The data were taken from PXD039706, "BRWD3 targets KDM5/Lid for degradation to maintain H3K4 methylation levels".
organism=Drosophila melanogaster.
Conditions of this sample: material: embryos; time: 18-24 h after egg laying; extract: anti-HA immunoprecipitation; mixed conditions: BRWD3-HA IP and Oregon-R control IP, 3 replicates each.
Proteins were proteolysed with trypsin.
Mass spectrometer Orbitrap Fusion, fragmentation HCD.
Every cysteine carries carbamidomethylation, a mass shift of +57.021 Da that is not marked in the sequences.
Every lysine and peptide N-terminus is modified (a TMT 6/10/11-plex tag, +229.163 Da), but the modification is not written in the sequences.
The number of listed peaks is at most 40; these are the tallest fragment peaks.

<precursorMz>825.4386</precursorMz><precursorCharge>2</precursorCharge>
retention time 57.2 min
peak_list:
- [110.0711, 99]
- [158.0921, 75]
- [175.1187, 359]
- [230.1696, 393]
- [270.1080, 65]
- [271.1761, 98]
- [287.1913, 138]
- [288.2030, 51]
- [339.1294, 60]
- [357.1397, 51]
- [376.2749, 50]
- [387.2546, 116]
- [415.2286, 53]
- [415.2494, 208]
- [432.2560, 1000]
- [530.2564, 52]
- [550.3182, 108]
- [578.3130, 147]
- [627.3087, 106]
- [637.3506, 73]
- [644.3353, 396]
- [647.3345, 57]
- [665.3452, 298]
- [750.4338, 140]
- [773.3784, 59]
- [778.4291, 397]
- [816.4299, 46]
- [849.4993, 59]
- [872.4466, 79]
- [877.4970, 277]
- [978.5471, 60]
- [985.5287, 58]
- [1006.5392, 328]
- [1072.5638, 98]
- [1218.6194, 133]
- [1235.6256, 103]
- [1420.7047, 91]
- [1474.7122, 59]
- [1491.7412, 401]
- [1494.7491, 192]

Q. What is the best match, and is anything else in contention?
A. GQYSLVEPDGSIR
Estimated confidence: very high
Other contenders: none

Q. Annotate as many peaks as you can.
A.
* 158.0921 = y1-NH3
* 175.1187 = y1
* 230.1696 = tag ion
* 270.1080 = int. PDG
* 271.1761 = y2-NH3
* 287.1913 = b1
* 288.2030 = y2
* 357.1397 = int. PDGS
* 387.2546 = a2
* 415.2286 = y4-NH3
* 415.2494 = b2
* 432.2560 = y4
* 530.2564 = y5-NH3
* 550.3182 = a3
* 578.3130 = b3
* 627.3087 = y6-NH3
* 637.3506 = a4
* 644.3353 = y6
* 647.3345 = b4-H2O
* 665.3452 = b4
* 750.4338 = a5
* 773.3784 = y7
* 778.4291 = b5
* 816.4299 = parent-H2O++
* 849.4993 = a6
* 872.4466 = y8
* 877.4970 = b6
* 978.5471 = a7
* 985.5287 = y9
* 1006.5392 = b7
* 1072.5638 = y10
* 1218.6194 = b9
* 1235.6256 = y11

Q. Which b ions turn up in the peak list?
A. b1, b2, b3, b4, b5, b6, b7 and b9.

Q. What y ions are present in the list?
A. y1, y2, y4, y6, y7, y8, y9, y10 and y11.

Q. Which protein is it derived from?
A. Cuticular protein 62Bb, isoform A (Cpr62Bb, Q9W078), residues 63 to 75; it is shared, with other genes numbering 1.

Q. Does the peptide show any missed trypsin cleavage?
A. No.